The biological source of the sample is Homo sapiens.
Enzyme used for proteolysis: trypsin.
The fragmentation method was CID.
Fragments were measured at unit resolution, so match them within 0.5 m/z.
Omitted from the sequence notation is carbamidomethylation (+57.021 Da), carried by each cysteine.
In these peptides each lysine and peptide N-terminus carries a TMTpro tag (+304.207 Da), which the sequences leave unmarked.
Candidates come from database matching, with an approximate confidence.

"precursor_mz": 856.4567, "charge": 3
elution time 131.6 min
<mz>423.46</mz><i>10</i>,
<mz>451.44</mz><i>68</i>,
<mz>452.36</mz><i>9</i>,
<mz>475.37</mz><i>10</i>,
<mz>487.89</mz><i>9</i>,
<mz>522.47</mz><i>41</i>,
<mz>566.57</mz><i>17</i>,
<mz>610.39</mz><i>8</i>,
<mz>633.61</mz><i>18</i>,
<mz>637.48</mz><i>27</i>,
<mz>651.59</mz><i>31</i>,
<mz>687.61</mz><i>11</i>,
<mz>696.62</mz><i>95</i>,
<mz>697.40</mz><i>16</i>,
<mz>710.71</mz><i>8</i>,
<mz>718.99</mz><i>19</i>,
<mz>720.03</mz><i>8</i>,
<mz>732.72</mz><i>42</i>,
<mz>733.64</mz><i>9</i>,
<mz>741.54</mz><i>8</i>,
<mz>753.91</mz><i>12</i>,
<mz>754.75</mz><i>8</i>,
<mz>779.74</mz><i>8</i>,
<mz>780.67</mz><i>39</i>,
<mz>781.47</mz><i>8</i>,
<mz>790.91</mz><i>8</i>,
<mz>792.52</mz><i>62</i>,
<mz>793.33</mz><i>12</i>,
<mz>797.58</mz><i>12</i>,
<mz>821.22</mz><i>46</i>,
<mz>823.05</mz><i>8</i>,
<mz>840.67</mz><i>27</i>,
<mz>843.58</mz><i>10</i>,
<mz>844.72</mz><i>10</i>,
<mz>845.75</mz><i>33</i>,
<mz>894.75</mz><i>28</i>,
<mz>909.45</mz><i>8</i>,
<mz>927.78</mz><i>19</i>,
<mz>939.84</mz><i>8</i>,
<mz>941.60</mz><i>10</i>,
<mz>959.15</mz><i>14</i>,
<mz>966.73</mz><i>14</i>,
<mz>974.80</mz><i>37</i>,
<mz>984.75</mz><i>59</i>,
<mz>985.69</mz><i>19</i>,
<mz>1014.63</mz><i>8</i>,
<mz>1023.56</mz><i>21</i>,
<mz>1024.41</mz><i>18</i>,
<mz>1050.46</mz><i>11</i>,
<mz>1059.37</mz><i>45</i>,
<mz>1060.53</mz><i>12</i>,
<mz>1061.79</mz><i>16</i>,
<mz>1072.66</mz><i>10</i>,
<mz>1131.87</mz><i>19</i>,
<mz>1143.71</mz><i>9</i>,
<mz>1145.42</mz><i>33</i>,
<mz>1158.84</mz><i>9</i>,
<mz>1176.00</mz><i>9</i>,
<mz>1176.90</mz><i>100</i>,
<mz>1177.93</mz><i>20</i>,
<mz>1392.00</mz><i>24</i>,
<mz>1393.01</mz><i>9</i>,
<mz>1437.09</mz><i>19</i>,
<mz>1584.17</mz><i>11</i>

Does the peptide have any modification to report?
Negative.

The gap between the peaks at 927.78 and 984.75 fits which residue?
Delta = 56.97; match: glycine (G) (residue mass 57.02).

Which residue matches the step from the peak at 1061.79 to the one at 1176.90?
For a gap of 115.11, the match is aspartate (D), with residue mass 115.03.

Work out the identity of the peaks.
* 451.44 = y(1) +K
* 522.47 = y(2) +A
* 651.59 = y(3) +E
* 780.67 = y(4) +E
* 927.78 = y(5) +F
* 984.75 = y(6) +G
* 1131.87 = y(7) +F
* 566.57 = y(7)²⁺
* 1392.00 = y(9) +PY
* 696.62 = y(9)²⁺
* 753.91 = y(10)²⁺ +D
* 797.58 = y(11)²⁺ +S
* 475.37 = b(2) +AV
* 633.61 = b(4) +SA
* 732.72 = b(5) +V
* 845.75 = b(6) +L
* 974.80 = b(7) +E
* 1061.79 = b(8) +S
* 1176.90 = b(9) +D
* 637.48 = b(10)²⁺ +P
* 1437.09 = b(11) +Y
* 718.99 = b(11)²⁺
* 1584.17 = b(12) +F
* 792.52 = b(12)²⁺
* 821.22 = b(13)²⁺ +G
* 894.75 = b(14)²⁺ +F
* 1059.37 = b(17)²⁺ +EEA
* 966.73 = y(6)-H2O
* 687.61 = y(9)-H2O²⁺
* 1158.84 = b(9)-H2O
* 1014.63 = b(16)-H2O²⁺
* 1050.46 = b(17)-H2O²⁺
* 959.15 = b(15)²⁺ or y(14)-H2O²⁺
* 452.36 = y(1) M+1
* 733.64 = b(5) M+1
* 781.47 = y(4) M+1
* 985.69 = y(6) M+1
* 1177.93 = b(9) M+1
* 1393.01 = y(9) M+1

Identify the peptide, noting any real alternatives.
AVSAVLESDPYFGFEEAK, probability 0.99

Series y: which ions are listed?
y1, y2, y3, y4, y5, y6, y7, y9, y10 and y11.

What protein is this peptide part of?
4'-phosphopantetheine phosphatase (PANK4, Q9NVE7), residues 573 to 590.